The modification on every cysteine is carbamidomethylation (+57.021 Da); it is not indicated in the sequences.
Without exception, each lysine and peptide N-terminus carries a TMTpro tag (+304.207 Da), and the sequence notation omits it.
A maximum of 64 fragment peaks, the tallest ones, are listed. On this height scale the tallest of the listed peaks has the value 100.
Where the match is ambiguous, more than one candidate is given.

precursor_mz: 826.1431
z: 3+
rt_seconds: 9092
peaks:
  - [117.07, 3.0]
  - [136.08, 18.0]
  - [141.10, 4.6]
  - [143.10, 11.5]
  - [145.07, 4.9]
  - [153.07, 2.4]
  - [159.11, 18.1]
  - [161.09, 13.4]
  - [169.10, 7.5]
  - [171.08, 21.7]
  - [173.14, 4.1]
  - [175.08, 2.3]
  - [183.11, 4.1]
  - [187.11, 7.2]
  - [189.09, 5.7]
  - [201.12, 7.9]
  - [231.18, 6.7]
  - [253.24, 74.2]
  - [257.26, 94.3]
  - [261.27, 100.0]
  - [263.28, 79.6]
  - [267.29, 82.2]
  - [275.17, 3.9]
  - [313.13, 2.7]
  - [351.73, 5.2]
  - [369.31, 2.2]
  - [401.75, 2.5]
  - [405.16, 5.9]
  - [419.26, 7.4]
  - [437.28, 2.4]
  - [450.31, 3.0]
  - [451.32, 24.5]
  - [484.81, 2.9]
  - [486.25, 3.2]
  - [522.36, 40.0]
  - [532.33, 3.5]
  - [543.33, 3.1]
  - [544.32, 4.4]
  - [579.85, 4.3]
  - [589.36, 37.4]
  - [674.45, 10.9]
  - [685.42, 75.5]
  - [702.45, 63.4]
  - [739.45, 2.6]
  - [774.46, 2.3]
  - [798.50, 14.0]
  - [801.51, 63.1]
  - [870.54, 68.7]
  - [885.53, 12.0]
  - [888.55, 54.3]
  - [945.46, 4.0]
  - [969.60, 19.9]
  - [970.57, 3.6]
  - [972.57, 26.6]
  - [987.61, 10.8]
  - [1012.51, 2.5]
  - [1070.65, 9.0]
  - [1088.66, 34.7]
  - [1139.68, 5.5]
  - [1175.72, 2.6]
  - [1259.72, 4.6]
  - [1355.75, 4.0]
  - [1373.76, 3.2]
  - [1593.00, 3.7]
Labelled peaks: 136.08 = imm(Y), 159.11 = int(VS-CO), 183.11 = int(VT-H2O), 187.11 = int(VS), 201.12 = int(VT), 405.16 = int(TSTD), 419.26 = b1, 451.32 = y1, 522.36 = y2, 543.33 = y7++, 589.36 = b3, 674.45 = a4, 685.42 = y3, 702.45 = b4, 798.50 = y4, 801.51 = b5, 870.54 = b6-H2O, 885.53 = y5, 888.55 = b6, 969.60 = b7-H2O, 972.57 = y6, 987.61 = b7, 1070.65 = b8-H2O, 1088.66 = b8, 1259.72 = b10-NH3, 1373.76 = b11-H2O
Candidates, best first:
1) NLGIVSVTSTDISSLYAK	99%
Elemental formula: C98[13C]14H188N22[15N]4O35 | Precursor mass error: -0.3 ppm | Backbone bonds with an ion: 14 of 17 | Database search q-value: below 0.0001 | Neutral mass: 2475.407 Da

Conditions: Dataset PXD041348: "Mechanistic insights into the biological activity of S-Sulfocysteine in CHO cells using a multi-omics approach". Material from Cricetulus griseus was analysed. The protease used was trypsin. Spectra from timsTOF Pro.